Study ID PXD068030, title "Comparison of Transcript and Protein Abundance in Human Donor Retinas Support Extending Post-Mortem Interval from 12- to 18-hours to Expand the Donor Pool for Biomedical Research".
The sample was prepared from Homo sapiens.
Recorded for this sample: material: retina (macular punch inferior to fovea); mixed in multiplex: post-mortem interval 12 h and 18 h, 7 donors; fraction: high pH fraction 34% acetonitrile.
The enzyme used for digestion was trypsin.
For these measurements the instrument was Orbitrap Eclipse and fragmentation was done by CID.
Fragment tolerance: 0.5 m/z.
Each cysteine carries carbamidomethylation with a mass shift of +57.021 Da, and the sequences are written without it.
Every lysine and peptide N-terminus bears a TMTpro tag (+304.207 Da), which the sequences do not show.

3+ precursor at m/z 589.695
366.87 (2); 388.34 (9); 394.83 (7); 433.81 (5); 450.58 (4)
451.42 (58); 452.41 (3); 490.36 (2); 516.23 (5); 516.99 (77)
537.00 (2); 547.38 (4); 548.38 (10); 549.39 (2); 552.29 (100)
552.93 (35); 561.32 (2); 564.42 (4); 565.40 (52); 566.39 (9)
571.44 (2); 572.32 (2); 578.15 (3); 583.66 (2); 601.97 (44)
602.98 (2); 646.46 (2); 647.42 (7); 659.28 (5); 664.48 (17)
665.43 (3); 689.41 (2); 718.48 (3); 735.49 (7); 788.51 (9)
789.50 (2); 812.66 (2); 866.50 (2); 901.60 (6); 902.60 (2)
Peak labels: {"565.40": "y2 +NK", "664.48": "y3 +V", "735.49": "y4 +A", "866.50": "y5 +M", "433.81": "y5^2+", "689.41": "b4", "788.51": "b5 +V", "394.83": "b5^2+", "901.60": "b6 +I", "516.99": "b7^2+ +M", "552.29": "b8^2+ +A", "601.97": "b9^2+ +V", "547.38": "y2-H2O", "548.38": "y2-NH3", "646.46": "y3-H2O", "647.42": "y3-NH3", "718.48": "y4-NH3", "451.42": "y1 or b6^2+", "549.39": "y2-NH3 13C", "566.39": "y2 13C", "665.43": "y3 13C", "789.50": "b5 13C", "902.60": "b6 13C"}
Interpretation: DVVAVIMAVNK
Assignment confidence: 99%
PTMs: only the fixed ones | Monoisotopic mass: 1766.0621 Da | Explained intensity: 84% | Backbone bonds with an ion: 6 of 10 | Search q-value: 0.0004 | Protein: Rod cGMP-specific 3',5'-cyclic phosphodiesterase subunit beta (PDE6B, P35913) | Protein positions: 185-195 | Protein's organism: Homo sapiens | Precursor neutral mass: 1766.063 Da | Stretches of unproven order: D1-A4, N10-K11